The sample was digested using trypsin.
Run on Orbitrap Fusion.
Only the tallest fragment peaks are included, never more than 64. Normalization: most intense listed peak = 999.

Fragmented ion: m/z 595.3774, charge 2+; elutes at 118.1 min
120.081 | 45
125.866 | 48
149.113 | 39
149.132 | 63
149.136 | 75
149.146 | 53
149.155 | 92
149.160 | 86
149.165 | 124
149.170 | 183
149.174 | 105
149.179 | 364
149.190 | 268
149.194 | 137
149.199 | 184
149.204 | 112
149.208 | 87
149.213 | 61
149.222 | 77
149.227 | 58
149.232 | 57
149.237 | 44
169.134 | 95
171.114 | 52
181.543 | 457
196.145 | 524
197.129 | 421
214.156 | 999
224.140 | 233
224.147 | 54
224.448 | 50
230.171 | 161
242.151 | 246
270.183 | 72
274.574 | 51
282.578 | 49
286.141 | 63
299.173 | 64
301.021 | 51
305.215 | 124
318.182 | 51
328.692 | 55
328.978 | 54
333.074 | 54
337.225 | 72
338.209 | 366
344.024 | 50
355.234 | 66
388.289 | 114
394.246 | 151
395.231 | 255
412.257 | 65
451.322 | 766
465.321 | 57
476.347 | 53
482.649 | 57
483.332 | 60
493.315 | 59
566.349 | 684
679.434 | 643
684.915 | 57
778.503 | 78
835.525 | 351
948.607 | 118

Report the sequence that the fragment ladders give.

The neutral mass is 1188.740 Da for the 2+ precursor at m/z 595.3774.

y series | from C-terminus | start H2O + H+ (19.018):
y1 451.322: +432.304 = K(+304.21)
y2 566.349: +115.027 = D
y3 679.434: +113.085 = L/I
y4 778.503: +99.069 = V
y5 835.525: +57.022 = G
y6 948.607: +113.082 = L/I
How far from the last y ion to MH+? 241.14 = a gap that could be L/I + Q

Starting from a proton (1.007), the b series reads from the N-terminus:
b2 242.151: +241.144 = a gap that could be L/I + Q
b3 355.234: +113.083 = L/I
b4 412.257: +57.023 = G

Putting the steps together: [gap 241.144]LGVLDK[TMTpro]. This is not a full sequence. L is written for L/I.

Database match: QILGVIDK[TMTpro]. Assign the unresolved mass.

241.144 = QI (calculated 241.143)
Peptide mass: 1188.740 Da (calculated).

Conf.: 99%
Annotation: 214.16 (a2), 451.32 (y1), 566.35 (y2), 679.43 (y3), 338.21 (b3-17), 835.53 (y5), 395.23 (b4-17), 242.15 (b2), 224.14 (b2-18), 394.25 (b4-18), 305.22 (tag ion), 948.61 (y6), 778.50 (y4), 337.23 (b3-18), 270.18 (int. LGV), 355.23 (b3), 412.26 (b4), 493.32 (b5-18), 171.11 (int. LG)